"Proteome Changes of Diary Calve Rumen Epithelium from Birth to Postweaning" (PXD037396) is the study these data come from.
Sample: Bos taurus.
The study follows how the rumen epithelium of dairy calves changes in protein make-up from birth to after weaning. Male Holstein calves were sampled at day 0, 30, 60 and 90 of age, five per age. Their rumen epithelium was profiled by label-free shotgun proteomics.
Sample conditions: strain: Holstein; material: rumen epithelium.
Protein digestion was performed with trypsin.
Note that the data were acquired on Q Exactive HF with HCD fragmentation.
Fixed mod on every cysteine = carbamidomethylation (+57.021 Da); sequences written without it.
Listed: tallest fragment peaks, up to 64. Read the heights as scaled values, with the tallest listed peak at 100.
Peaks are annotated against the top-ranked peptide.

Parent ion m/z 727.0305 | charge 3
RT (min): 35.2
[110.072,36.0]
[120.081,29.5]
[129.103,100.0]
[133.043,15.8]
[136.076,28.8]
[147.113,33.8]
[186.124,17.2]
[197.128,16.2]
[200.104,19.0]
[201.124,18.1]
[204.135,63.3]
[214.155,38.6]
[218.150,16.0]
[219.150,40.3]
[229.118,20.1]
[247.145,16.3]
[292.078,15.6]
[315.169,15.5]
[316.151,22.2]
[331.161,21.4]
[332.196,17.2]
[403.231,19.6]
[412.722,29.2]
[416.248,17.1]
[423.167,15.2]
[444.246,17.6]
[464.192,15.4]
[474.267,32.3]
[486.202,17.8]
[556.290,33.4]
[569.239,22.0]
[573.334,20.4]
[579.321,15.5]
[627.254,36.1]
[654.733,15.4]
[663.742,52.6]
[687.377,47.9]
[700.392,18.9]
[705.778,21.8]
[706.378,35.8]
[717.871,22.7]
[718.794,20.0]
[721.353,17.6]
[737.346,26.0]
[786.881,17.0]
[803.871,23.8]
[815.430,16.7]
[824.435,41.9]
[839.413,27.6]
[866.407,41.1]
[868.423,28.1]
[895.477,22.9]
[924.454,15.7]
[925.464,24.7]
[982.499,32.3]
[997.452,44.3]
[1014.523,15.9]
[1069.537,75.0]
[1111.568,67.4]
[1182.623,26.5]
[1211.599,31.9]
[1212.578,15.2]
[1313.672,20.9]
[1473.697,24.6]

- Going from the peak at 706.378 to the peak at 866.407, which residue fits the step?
  Difference 160.029, in line with cysteine (C) with carbamidomethylation (residue mass 160.031).

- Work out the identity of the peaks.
  110.072 imm(H), 129.103 y1-H2O+, 133.043 imm(C(cam)), 136.076 imm(Y), 147.113 y1+, 186.124 y2-H2O+, 200.104 int AQ, 201.124 int IS, 204.135 y2+, 229.118 int DI, 292.078 int CM, 315.169 y3-NH3+, 316.151 int SDI, 331.161 b3+, 332.196 y3+, 403.231 y4+, 412.722 y8++, 416.248 a4+, 423.167 int YVC, 444.246 b4+, 474.267 y5+, 573.334 y6+, 687.377 y7+, 706.378 b6+, 721.353 prec-NH3+++, 737.346 y14++, 786.881 y15++, 803.871 b14++, 824.435 y8+, 866.407 b7+, 868.423 y16++, 895.477 y9+, 924.454 b17++, 982.499 y10+, 997.452 b8+, 1069.537 y11+, 1182.623 y12+, 1313.672 y13+, 1473.697 y14+

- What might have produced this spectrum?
  * KSDIYVCMISSAHNVAAQGK: 99%

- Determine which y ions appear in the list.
  y1, y2, y3, y4, y5, y6, y7, y8, y9, y10, y11, y12, y13, y14, y15 and y16.

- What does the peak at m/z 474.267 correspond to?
  For m/z 474.267, the assignment is y5+: the last 5 residues (AAQGK), charge 1+.

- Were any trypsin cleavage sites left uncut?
  The count is 1, after K1.